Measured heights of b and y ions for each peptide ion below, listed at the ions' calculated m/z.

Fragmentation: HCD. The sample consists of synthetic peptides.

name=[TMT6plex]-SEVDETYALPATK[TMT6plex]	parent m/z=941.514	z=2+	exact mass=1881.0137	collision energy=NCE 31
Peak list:
#1 [317.202, 0.07] [b1]
#2 [376.276, 0.16] [y1]
#3 [446.245, 0.18] [b2]
#4 [477.323, 0.14] [y2]
#5 [545.313, 0.11] [b3]
#6 [548.361, 0.03] [y3]
#7 [645.413, 1.00] [y4]
#8 [660.340, 0.34] [b4]
#9 [758.497, 0.17] [y5]
#10 [789.383, 0.16] [b5]
#11 [829.534, 0.12] [y6]
#12 [890.430, 0.16] [b6]
#13 [992.598, 0.08] [y7]
#14 [1053.494, 0.17] [b7]
#15 [1093.646, 0.07] [y8]
#16 [1124.531, 0.40] [b8]
#17 [1222.688, 0.10] [y9]
#18 [1237.615, 0.37] [b9]
#19 [1337.715, 0.05] [y10]
#20 [1405.705, 0.02] [b11]
#21 [1436.783, 0.02] [y11]
#22 [1506.753, 0.01] [b12]

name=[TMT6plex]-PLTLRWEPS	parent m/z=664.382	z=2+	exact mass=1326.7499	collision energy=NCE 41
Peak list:
#1 [106.050, 0.08] [y1]
#2 [203.103, 1.00] [y2]
#3 [327.223, 0.05] [b1]
#4 [405.774, 0.51] [b5++]
#5 [440.307, 0.48] [b2]
#6 [498.813, 0.09] [b6++]
#7 [541.355, 0.92] [b3]
#8 [563.335, 0.38] [b7++]
#9 [611.861, 0.06] [b8++]
#10 [654.439, 0.46] [b4]
#11 [674.326, 0.12] [y5]
#12 [787.410, 0.12] [y6]
#13 [888.457, 0.17] [y7]
#14 [1001.541, 0.18] [y8]

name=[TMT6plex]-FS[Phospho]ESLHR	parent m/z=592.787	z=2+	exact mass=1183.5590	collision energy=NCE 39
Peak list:
#1 [175.119, 1.00] [y1]
#2 [312.178, 0.13] [y2]
#3 [377.239, 0.11] [b1]
#4 [425.262, 0.06] [y3]
#5 [512.294, 0.17] [y4]
#6 [641.337, 0.11] [y5]
#7 [673.280, 0.02] [b3]

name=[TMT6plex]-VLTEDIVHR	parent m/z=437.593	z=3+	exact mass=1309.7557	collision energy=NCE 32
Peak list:
#1 [156.593, 0.05] [y2++]
#2 [175.119, 0.35] [y1]
#3 [206.127, 0.07] [y3++]
#4 [262.669, 0.04] [y4++]
#5 [312.178, 0.42] [y2]
#6 [320.182, 0.03] [y5++]
#7 [329.239, 0.34] [b1]
#8 [411.246, 0.76] [y3]
#9 [442.323, 0.49] [b2]
#10 [524.330, 0.26] [y4]
#11 [543.370, 0.37] [b3]
#12 [639.357, 0.40] [y5]
#13 [672.413, 0.21] [b4]
#14 [768.400, 0.14] [y6]
#15 [787.440, 1.00] [b5]
#16 [869.448, 0.03] [y7]
#17 [900.524, 0.12] [b6]
#18 [999.592, 0.03] [b7]

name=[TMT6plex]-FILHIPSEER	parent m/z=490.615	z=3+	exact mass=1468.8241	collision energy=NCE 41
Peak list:
#1 [175.119, 0.25] [y1]
#2 [304.162, 0.27] [y2]
#3 [309.148, 0.05] [y5++]
#4 [370.736, 0.03] [b4++]
#5 [377.239, 0.43] [b1]
#6 [433.204, 0.03] [y3]
#7 [490.323, 0.85] [b2]
#8 [520.236, 0.16] [y4]
#9 [603.407, 1.00] [b3]
#10 [617.289, 0.65] [y5]
#11 [730.373, 0.05] [y6]
#12 [740.466, 0.06] [b4]
#13 [867.432, 0.01] [y7]

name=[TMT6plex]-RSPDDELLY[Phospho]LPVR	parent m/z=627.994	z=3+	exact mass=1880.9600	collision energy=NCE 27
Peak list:
#1 [175.119, 0.21] [y1]
#2 [237.155, 0.04] [b2++]
#3 [343.195, 0.41] [b4++]
#4 [371.240, 0.06] [y3]
#5 [400.709, 1.00] [b5++]
#6 [420.723, 0.06] [y6++]
#7 [465.230, 0.23] [b6++]
#8 [484.324, 0.06] [y4]
#9 [521.772, 0.15] [b7++]
#10 [578.314, 0.19] [b8++]
#11 [699.829, 0.18] [b9++]
#12 [727.354, 0.10] [y5]
#13 [756.371, 0.15] [b10++]
#14 [840.438, 0.13] [y6]
#15 [854.431, 0.11] [b12++]
#16 [953.522, 0.07] [y7]
#17 [1082.565, 0.17] [y8]
#18 [1197.592, 0.09] [y9]

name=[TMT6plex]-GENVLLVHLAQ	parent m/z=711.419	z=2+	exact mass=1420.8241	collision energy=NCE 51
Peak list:
#1 [147.076, 0.07] [y1]
#2 [218.114, 0.03] [y2]
#3 [287.192, 0.07] [b1]
#4 [416.234, 0.23] [b2]
#5 [530.277, 1.00] [b3]
#6 [629.346, 0.96] [b4]
#7 [742.430, 0.52] [b5]
#8 [855.514, 0.10] [b6]

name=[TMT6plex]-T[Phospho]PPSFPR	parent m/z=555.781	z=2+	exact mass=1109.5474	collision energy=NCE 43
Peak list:
#1 [175.119, 0.28] [y1]
#2 [272.172, 0.37] [y2]
#3 [302.166, 0.03] [y5++]
#4 [350.692, 0.05] [y6++]
#5 [411.184, 0.36] [b1]
#6 [419.240, 0.08] [y3]
#7 [506.272, 0.11] [y4]
#8 [508.237, 0.02] [b2]
#9 [603.325, 0.71] [y5]
#10 [700.378, 1.00] [y6]

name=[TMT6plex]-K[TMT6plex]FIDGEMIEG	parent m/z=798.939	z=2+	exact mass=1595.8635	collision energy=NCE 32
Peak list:
#1 [205.082, 0.02] [y2]
#2 [318.166, 0.02] [y3]
#3 [510.318, 0.05] [b5++]
#4 [574.839, 1.00] [b6++]
#5 [587.428, 0.06] [b1]
#6 [640.360, 0.83] [b7++]
#7 [696.902, 0.25] [b8++]
#8 [734.497, 0.02] [b2]
#9 [761.423, 0.16] [b9++]
#10 [847.581, 0.01] [b3]
#11 [962.608, 0.04] [b4]
#12 [1019.629, 0.01] [b5]
#13 [1148.672, 0.08] [b6]
#14 [1279.712, 0.04] [b7]

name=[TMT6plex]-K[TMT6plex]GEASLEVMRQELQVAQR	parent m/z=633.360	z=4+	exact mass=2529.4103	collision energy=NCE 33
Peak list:
#1 [175.119, 1.00] [y1]
#2 [294.218, 0.22] [b1++]
#3 [387.250, 0.22] [b3++]
#4 [466.284, 0.22] [b5++]
#5 [473.283, 0.11] [y4]
#6 [520.638, 0.22] [b10+++]
#7 [522.826, 0.22] [b6++]
#8 [587.348, 0.89] [b7++]
#9 [601.342, 0.22] [y5]
#10 [606.338, 0.33] [b12+++]
#11 [636.882, 0.56] [b8++]
#12 [644.033, 0.22] [b13+++]
#13 [679.372, 0.33] [y11++]
#14 [686.719, 0.67] [b14+++]
#15 [702.402, 0.22] [b9++]
#16 [714.426, 0.22] [y6]
#17 [719.742, 0.22] [b15+++]
#18 [743.421, 0.11] [b16+++]
#19 [786.107, 0.11] [b17+++]
#20 [843.468, 0.11] [y7]
#21 [879.470, 0.11] [y15++]
#22 [971.527, 0.11] [y8]
#23 [972.502, 0.11] [y17++]